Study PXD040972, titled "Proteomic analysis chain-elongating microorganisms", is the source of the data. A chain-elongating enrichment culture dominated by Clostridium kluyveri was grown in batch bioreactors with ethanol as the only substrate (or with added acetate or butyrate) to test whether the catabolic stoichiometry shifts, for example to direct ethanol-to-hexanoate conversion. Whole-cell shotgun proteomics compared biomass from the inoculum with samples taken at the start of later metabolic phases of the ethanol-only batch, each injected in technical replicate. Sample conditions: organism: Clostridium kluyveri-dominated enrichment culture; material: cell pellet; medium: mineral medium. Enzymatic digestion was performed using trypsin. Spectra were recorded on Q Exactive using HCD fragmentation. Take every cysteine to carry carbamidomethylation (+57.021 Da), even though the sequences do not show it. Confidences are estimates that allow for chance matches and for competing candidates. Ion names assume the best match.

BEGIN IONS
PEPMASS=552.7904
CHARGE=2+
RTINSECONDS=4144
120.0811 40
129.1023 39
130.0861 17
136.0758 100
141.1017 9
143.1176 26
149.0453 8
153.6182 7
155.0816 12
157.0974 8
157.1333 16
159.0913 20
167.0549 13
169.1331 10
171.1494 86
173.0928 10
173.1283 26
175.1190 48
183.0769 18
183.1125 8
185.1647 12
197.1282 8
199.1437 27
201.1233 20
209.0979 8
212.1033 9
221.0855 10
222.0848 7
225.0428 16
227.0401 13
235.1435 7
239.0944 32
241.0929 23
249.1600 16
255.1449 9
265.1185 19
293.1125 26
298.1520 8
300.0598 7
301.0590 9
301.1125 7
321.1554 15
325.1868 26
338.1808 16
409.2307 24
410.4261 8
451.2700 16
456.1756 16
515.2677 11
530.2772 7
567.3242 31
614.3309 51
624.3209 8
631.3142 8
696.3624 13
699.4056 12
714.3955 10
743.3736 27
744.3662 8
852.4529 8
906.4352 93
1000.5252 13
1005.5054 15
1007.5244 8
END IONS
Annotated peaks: 136.08 imm(Y); 906.44 y6; 171.15 a2; 614.33 y4; 175.12 y1; 199.14 b2; 743.37 y5; 451.27 y3; 338.18 y2; 456.18 int YEY; 1005.51 y7; 321.16 y2-17
Call: VVYEYLYR (secure, 99%)
Monoisotopic mass: 1103.5651 Da
Precursor error: +1.0 ppm
Matched intensity: 41%
Cleavages seen: 7 of 7
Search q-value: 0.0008
Precursor neutral mass: 1103.566 Da